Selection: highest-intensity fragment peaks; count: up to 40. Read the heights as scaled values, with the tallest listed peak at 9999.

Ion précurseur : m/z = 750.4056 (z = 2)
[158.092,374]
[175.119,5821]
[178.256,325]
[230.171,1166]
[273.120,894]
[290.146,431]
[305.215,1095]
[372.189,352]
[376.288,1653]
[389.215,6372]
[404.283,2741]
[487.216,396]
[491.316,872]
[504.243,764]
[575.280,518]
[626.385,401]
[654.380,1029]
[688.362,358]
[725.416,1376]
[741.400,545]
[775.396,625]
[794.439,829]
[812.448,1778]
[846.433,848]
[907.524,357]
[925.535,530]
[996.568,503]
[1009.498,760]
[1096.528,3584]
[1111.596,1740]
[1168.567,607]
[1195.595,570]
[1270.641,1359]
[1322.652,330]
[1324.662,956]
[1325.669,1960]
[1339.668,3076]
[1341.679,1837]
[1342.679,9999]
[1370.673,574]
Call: (tmtpro)-VSYASLADVDR
Certainty: 99%
PTMs: a TMTpro tag on the N-terminus; Precursor mass error: +1.0 ppm; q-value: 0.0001
Matched peaks:
y1-NH3+	158.09
y1+	175.12
y2-NH3+	273.12
y2+	290.15
whole tag	305.22
y3-NH3+	372.19
a1+	376.29
y3+	389.22
b1+	404.28
y4-NH3+	487.22
b2+	491.32
y4+	504.24
y5+	575.28
a3+	626.39
b3+	654.38
y6+	688.36
b4+	725.42
p-H2O++	741.40
y7+	775.40
b5-H2O+	794.44
b5+	812.45
y8+	846.43
b6-H2O+	907.52
b6+	925.54
b7+	996.57
y9+	1009.50
y10+	1096.53
b8+	1111.60

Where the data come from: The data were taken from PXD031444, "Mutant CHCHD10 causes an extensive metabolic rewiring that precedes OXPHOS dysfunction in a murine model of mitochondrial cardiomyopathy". Sample source (organism): Mus musculus. Experimental condition: material: heart. Proteolysis was carried out with trypsin. Peptides were fragmented with HCD and the spectra were recorded on Orbitrap Fusion Lumos.